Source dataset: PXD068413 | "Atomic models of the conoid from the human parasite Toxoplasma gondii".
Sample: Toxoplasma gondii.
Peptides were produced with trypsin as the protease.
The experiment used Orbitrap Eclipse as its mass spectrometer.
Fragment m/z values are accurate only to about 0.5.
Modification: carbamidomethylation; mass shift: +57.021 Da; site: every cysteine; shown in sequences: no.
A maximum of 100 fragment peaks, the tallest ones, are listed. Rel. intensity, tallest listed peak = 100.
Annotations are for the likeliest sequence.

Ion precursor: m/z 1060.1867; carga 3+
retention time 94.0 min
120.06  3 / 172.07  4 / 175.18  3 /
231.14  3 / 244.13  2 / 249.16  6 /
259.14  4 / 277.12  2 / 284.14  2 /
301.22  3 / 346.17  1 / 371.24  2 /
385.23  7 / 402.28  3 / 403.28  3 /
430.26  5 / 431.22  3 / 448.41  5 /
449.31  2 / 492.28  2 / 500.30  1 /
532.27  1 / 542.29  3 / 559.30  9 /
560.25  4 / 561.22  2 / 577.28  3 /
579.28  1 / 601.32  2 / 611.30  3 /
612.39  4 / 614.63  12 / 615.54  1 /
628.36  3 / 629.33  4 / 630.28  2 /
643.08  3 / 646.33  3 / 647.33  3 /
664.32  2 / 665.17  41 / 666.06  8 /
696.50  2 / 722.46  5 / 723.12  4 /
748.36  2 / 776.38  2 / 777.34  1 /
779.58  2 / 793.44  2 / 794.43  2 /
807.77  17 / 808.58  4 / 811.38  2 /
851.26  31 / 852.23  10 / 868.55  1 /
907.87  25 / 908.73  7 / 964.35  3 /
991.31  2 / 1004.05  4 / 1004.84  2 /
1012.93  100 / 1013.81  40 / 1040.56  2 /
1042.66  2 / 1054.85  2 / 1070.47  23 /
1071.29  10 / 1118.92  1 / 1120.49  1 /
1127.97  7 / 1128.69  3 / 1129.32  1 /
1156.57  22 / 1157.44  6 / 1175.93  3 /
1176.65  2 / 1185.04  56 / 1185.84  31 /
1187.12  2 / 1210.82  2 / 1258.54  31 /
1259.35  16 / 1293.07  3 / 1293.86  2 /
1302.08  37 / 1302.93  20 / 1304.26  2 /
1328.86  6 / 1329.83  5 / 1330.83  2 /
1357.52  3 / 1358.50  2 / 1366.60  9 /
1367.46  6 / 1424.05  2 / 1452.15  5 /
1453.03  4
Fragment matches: 175.18 is y1, 612.39 is y6, 614.63 is y12++, 1328.86 is y13, 665.17 is y13++, 722.46 is y14++, 807.77 is y16++, 851.26 is y17++, 907.87 is y18++, 964.35 is y19++, 1012.93 is y20++, 1070.47 is y21++, 1156.57 is y23++, 1185.04 is y24++, 1258.54 is y25++, 1302.08 is y26++, 1366.60 is y27++, 577.28 is b5, 259.14 is b2-H2O, 430.26 is b4-H2O, 559.30 is b5-H2O, 646.33 is b6-H2O, 647.33 is b6-NH3, 249.16 is a2, 120.06 is immonium F, 1329.83 is y13 iso1
Interpretation: EFGNESFGGDDPILSGLDTPSFGARPVAGLR
Confidence in the match: near certain
Calculated monoisotopic mass: 3177.5367 Da; Precursor error: +0.5 ppm; Organism: Toxoplasma gondii; Neutral mass: 3177.538 Da; Stretches of unproven order: E1-N4, G9-D10, G16-L17, P20-R25, P26-L30